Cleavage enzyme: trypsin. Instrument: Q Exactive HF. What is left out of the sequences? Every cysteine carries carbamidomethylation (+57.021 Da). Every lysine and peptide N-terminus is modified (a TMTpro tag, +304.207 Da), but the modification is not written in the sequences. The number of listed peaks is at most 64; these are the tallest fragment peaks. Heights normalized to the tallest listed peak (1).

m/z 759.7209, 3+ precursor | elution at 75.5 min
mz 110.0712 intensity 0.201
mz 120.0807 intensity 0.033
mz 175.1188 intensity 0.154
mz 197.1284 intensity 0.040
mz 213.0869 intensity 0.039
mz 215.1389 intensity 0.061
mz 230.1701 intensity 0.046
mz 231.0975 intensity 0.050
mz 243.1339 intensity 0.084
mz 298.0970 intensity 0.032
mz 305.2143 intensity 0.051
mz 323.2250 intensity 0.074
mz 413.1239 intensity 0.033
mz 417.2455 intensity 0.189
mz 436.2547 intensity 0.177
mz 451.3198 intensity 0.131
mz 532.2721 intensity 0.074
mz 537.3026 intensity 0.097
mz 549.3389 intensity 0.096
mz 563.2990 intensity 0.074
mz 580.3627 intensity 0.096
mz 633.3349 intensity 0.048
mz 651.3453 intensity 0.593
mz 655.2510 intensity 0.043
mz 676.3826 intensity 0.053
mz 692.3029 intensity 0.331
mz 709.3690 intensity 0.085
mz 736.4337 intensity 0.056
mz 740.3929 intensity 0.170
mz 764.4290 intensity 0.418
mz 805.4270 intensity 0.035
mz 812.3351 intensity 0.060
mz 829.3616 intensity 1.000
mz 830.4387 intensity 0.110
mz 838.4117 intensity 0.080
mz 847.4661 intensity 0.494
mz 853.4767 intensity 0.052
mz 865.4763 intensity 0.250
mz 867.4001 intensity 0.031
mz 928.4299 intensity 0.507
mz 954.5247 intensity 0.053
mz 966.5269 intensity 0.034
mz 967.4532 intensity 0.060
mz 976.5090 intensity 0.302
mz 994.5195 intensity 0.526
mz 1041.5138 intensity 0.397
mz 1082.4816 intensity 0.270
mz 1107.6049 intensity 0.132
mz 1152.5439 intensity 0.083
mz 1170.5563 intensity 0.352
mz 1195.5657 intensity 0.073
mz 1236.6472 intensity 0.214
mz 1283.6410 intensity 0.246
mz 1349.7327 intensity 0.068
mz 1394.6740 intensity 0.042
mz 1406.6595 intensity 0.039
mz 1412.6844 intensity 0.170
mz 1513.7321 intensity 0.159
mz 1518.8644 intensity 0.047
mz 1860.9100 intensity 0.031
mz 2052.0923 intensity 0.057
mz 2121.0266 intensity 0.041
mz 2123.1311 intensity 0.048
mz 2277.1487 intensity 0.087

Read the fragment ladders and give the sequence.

The precursor ion (m/z 759.7209, charge 3+) has a neutral mass of 2276.141 Da.

y series, read from the C-terminus, beginning at water plus a proton (19.018):
y1 175.1188: +156.1010 = R
y3 417.2455: +242.1267 = a gap that could be E + L/I
y4 532.2721: +115.0266 = D
y5 692.3029: +160.0308 = C(+57.02)
y6 829.3616: +137.0587 = H
y7 928.4299: +99.0683 = V
y8 1041.5138: +113.0839 = L/I
y9 1170.5563: +129.0425 = E
y10 1283.6410: +113.0847 = L/I
y11 1412.6844: +129.0434 = E
y12 1513.7321: +101.0477 = T
Last y ion to whole peptide (MH+): 763.42 = residues left unassigned

Take a proton (1.007) as the start and read the b series from the N-terminus:
b1 436.2547: +435.2474 = M with the terminal +304.21
b2 537.3026: +101.0479 = T
b3 651.3453: +114.0427 = N
b4 764.4290: +113.0837 = L/I
b5 865.4763: +101.0473 = T
b6 994.5195: +129.0432 = E
b7 1107.6049: +113.0854 = L/I
b8 1236.6472: +129.0423 = E
b9 1349.7327: +113.0855 = L/I
b? 1860.9100: +511.1773 = residues left unassigned
Subtracting water and the last b ion from MH+: 398.23 = residues left unassigned

Partial sequence: MTNLTELELVHCD[242.1267]R. Mass does not tell L from I, so L stands for either.

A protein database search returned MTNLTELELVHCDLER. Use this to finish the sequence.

LE weighs 242.127, for the gap of 242.1267.
Peptide mass: 2276.147 Da (calculated).

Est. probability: 0.99
Matched peaks:
- imm H, 110.0712
- y1, 175.1188
- int. LT-H2O, 197.1284
- int. TE-H2O, 213.0869
- int. LT, 215.1389
- int. TE, 231.0975
- int. EL, 243.1339
- int. HC, 298.0970
- intact tag, 305.2143
- int. HCD, 413.1239
- y3, 417.2455
- b1, 436.2547
- y4, 532.2721
- b2, 537.3026
- b3-H2O, 633.3349
- b3, 651.3453
- y5, 692.3029
- a4, 736.4337
- b4, 764.4290
- y6-NH3, 812.3351
- y6, 829.3616
- b5-H2O, 847.4661
- b5, 865.4763
- y7, 928.4299
- a6, 966.5269
- b6-H2O, 976.5090
- b6, 994.5195
- y8, 1041.5138
- b7, 1107.6049
- y9-H2O, 1152.5439
- y9, 1170.5563
- b8, 1236.6472
- y10, 1283.6410
- b9, 1349.7327
- y11-H2O, 1394.6740
- y11, 1412.6844
- y12, 1513.7321
- b13, 1860.9100
- prec, 2277.1487